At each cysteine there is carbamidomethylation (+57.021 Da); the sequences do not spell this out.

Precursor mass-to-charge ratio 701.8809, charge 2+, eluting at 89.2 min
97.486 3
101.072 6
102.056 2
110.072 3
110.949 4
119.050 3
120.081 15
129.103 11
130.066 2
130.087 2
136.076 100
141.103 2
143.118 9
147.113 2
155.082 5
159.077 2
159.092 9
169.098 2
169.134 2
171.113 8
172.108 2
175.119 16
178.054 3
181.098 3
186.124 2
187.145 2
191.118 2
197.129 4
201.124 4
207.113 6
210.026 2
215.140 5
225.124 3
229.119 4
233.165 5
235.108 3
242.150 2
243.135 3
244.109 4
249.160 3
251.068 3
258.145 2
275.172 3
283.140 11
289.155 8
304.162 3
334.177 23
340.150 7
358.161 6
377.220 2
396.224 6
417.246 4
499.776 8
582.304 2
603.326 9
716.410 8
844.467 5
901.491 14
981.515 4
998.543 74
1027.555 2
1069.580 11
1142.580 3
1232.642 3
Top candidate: GLYAPGQLWLQ(+0.98)R 99%
Modified residues: deamidation on Q11
Elemental formula: C66H99N17O17
Theoretical neutral mass: 1401.7405 Da
Share of listed intensity explained: 73%
Cleavages seen: 10 of 11
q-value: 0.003
Precursor neutral mass: 1401.747 Da
Order not fixed by the main ion series: G1-L2
Peak identities: 101.072 [Imm-Q], 136.076 [Imm-Y], 141.103 [internal AP-CO], 143.118 [a2], 155.082 [internal PG], 159.092 [Imm-W], 169.098 [internal AP], 171.113 [b2], 175.119 [y1], 207.113 [internal YA-CO], 215.140 [internal LQ(+0.98)-CO], 235.108 [internal YA], 242.150 [internal QL], 243.135 [internal LQ(+0.98)], 283.140 [internal PGQ], 304.162 [y2], 334.177 [b3], 396.224 [internal PGQL], 417.246 [y3], 499.776 [y8^2+], 582.304 [internal PGQLW], 603.326 [y4], 716.410 [y5], 844.467 [y6], 901.491 [y7], 981.515 [y8-NH3], 998.543 [y8], 1069.580 [y9], 1232.642 [y10]

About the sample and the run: Experimental condition: organism: Montipora capitata; material: coral tissue and skeletal matrix. Digestion of the proteins employed trypsin. Instrument: Q Exactive, HCD.